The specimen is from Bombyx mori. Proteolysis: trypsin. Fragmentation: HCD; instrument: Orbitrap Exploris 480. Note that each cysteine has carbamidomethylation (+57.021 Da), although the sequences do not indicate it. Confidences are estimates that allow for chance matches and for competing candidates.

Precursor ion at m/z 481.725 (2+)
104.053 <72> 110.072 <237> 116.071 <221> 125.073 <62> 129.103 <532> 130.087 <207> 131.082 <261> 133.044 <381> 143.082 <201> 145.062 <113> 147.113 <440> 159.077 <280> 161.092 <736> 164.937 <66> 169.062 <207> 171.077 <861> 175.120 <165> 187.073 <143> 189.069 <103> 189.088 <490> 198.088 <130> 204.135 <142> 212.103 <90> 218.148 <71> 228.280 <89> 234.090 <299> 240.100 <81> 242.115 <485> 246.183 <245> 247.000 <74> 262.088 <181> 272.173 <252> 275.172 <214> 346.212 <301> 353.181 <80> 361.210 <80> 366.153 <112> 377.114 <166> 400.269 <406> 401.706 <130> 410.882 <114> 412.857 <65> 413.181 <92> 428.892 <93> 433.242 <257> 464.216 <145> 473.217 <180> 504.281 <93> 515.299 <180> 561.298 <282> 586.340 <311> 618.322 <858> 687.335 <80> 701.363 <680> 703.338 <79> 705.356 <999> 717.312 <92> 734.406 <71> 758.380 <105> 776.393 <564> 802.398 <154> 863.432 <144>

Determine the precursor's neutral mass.
In daltons, 961.435, from (m/z − 1.00728) × 2.

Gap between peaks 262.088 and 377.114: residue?
They sit 115.026 apart, and that matches aspartate (D) (residue mass 115.027).

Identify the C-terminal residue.
R = arginine.

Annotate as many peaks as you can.
175.120	y(1)
272.173	y(2)
400.269	y(3)
515.299	y(4)
586.340	y(5)
701.363	y(6)
802.398	y(7)
401.706	y(7)^2+
262.088	b(2)
377.114	b(3)
133.044	a(1)
234.090	a(2)
473.217	p-NH3^2+

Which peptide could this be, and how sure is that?
CTDADKPR
Confidence: secure, 99%